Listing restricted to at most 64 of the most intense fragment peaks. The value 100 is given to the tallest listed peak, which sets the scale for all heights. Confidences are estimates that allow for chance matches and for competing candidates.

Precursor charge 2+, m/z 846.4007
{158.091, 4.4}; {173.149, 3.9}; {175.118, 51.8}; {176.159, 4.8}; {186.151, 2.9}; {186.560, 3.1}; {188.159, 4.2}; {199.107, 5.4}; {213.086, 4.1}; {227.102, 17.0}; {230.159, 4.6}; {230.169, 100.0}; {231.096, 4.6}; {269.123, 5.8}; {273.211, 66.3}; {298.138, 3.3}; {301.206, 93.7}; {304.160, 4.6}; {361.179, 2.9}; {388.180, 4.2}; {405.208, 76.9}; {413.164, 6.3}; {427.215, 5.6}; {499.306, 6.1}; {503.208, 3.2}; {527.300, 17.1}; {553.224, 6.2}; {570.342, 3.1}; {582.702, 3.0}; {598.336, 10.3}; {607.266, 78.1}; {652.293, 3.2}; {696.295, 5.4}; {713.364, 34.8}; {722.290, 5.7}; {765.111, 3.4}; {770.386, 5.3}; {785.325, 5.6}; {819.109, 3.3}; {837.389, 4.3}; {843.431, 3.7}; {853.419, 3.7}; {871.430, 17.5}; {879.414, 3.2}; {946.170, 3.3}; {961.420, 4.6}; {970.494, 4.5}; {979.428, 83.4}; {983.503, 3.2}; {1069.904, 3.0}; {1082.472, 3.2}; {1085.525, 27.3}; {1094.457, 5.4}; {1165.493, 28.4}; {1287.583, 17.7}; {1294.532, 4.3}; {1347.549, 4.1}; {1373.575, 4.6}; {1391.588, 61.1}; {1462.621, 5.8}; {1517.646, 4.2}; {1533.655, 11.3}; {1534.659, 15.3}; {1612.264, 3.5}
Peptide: (tmt)-APEADGTVDSDTER, probability 0.99
Chemical formula: C65[13C]4H111N18[15N]O30
Monoisotopic mass: 1690.7849 Da
Explained intensity: 88%
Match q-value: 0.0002
Protein: Flagellar associated protein (CHLRE_12g536600v5, A0A2K3D574)
Protein positions: 1032-1045
Organism: Chlamydomonas reinhardtii
Fragment annotation: tag ion (230.169); b1+ (301.206); y9+ (979.428); y5+ (607.266); y3+ (405.208); a1+ (273.211); y13+ (1391.588); y1+ (175.118); b5+ (713.364); y11+ (1165.493); b9+ (1085.525); b11+ (1287.583); b7+ (871.430); b3+ (527.300); internal PE (227.102); b4+ (598.336); internal PEAD (413.164); a3+ (499.306); y6+ (722.290); y10+ (1094.457); internal PE-CO (199.107); y13++ (696.295); b6+ (770.386); y13-H2O+ (1373.575); y2+ (304.160); internal TE (231.096); y9-H2O+ (961.420); b8+ (970.494); y1-NH3+ (158.091); y12+ (1294.532); precursor-H2O++ (837.389); y3-NH3+ (388.180); internal TE-H2O (213.086); a7+ (843.431); b7-H2O+ (853.419); internal PEA (298.138); y4-NH3+ (503.208); a4+ (570.342)

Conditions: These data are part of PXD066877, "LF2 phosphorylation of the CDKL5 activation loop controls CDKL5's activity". Species: Chlamydomonas reinhardtii. Recorded for this sample: method: TMT 6-plex, Q Exactive Plus. The protease here was trypsin. MS/MS fragmentation: HCD.